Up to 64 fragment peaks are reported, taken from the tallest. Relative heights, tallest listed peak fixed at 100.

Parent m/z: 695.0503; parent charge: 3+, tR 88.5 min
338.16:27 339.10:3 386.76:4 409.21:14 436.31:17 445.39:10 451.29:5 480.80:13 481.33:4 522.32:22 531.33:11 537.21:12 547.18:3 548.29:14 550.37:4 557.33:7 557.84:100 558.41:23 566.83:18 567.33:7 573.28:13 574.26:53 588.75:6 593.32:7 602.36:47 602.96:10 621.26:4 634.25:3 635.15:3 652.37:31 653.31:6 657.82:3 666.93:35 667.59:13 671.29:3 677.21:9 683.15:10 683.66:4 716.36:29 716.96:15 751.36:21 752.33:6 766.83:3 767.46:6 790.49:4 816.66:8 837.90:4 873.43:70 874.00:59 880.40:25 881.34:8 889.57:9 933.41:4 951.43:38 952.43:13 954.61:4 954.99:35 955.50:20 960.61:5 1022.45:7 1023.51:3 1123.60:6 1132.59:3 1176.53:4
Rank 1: (tmtpro)-LASITVATAAEVDQAYR (very strong, 99%)
PTMs: a TMTpro tag on the N-terminus
Mass error: +0.4 ppm
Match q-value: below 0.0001
Source protein: Aldehyde dehydrogenase (KY5_4437, A0A291QDC7)
Residues: 36-52
Protein's organism: Streptomyces formicae
Precursor neutral mass: 2082.129 Da
Explained peaks: 557.84 is b9-H2O^2+, 873.43 is b15^2+, 602.36 is b10^2+, 951.43 is y8, 954.99 is b16^2+, 666.93 is b11^2+, 652.37 is y5, 716.36 is b12^2+, 338.16 is y2, 880.40 is y7, 522.32 is b8-H2O^2+, 751.36 is y6, 566.83 is b9^2+, 409.21 is y3, 548.29 is a3, 952.43 is y8 13C, 480.80 is b7^2+, 537.21 is y4, 531.33 is b8^2+, 445.39 is b6^2+, 889.57 is b6, 881.34 is y7 13C, 1022.45 is y9, 593.32 is b10-H2O^2+, 752.33 is y6 13C, 653.31 is y5 13C, 1123.60 is y10, 588.75 is y11-H2O^2+, 960.61 is b7, 790.49 is b5, 837.90 is b14^2+, 1176.53 is y11-H2O, 933.41 is y8-H2O, 1132.59 is b9, 1023.51 is y9 13C, 657.82 is b11-H2O^2+, 634.25 is y5-H2O

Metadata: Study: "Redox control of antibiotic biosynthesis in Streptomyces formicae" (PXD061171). Organism(s): Streptomyces formicae. Conditions of this sample: material: whole-cell biomass; medium: SFM agar; time: 5 days growth. Proteins were subjected to digestion with trypsin. Acquisition details: instrument Orbitrap Eclipse, fragmentation CID. The fragment scans are low resolution (about ±0.5 m/z).